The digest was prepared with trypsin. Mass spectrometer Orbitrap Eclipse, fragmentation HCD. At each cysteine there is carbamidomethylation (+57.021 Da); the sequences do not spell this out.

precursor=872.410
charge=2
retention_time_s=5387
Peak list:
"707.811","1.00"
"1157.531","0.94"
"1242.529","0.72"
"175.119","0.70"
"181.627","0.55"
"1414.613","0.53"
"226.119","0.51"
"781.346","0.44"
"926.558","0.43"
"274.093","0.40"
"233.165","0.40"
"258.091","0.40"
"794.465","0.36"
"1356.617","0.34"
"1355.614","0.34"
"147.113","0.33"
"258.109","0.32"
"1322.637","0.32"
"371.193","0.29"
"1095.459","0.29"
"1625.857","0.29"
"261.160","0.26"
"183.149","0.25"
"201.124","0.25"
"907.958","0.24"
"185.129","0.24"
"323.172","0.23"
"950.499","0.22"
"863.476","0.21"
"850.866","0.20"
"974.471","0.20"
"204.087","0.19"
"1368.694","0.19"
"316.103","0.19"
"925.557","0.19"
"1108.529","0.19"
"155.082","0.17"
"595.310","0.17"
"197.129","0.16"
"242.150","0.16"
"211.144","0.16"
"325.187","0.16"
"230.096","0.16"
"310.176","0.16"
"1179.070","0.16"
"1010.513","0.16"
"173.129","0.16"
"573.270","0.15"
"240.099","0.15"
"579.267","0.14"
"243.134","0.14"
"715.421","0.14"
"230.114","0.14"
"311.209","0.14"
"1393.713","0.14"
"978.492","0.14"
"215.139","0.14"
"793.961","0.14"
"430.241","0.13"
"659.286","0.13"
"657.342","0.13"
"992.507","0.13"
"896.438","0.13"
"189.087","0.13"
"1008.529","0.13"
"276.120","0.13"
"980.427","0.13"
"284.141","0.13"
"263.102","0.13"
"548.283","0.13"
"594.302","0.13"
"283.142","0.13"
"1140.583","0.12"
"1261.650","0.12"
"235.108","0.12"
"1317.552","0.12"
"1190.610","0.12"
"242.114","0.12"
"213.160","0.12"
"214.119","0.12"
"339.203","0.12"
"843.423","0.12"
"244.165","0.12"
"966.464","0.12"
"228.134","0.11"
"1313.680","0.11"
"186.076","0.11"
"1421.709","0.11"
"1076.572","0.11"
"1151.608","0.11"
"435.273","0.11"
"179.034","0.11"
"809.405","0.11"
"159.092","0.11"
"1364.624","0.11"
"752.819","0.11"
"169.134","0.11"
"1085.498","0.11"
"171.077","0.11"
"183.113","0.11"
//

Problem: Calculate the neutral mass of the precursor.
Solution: From (m/z − 1.00728) × 2 we get 1742.805 Da.

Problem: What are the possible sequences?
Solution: STSIIFDDEEGDLFR (99%)

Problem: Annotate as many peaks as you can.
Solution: 1242.529 y10; 175.119 y1; 1356.617 y11 isotope; 1355.614 y11; 258.109 b3-H2O; 371.193 b4-H2O; 1095.459 y9; 189.087 b2; 276.120 b3; 980.427 y8; 435.273 y3; 171.077 b2-H2O